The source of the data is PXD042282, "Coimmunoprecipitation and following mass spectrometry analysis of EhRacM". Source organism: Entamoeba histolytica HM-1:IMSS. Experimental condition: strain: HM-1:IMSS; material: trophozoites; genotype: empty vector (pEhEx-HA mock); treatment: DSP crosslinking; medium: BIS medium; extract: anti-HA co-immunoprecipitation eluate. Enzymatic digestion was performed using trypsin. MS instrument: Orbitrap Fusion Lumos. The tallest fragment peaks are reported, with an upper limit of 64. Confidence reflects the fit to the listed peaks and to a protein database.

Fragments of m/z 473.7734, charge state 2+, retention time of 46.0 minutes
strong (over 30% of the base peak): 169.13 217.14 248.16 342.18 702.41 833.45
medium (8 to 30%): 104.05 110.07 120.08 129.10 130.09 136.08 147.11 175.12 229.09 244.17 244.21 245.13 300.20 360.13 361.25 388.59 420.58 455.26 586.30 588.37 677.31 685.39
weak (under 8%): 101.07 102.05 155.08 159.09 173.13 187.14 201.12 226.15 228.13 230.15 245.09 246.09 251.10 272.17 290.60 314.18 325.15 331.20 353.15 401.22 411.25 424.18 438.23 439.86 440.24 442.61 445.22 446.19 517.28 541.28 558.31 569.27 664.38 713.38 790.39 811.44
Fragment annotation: 147.11 y1 +K, 248.16 y2 +T, 361.25 y3 +I, 588.37 y5 +NL, 702.41 y6 +N, 833.45 y7 +M, 245.13 b2 +IM, 586.30 b5 +NNL, 129.10 y1-H2O, 130.09 y1-NH3, 230.15 y2-H2O, 685.39 y6-NH3, 569.27 b5-NH3, 217.14 a2, 558.31 a5, 228.13 int(NL), 229.09 int(NN), 246.09 int(MN), 342.18 int(NNL), 360.13 int(MNN), 455.26 int(NNLI), 104.05 M immonium
Suggested sequence: IMNNLITK (99%)
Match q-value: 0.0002
Neutral mass: 945.532 Da
Order not fixed by the main ion series: N4-L5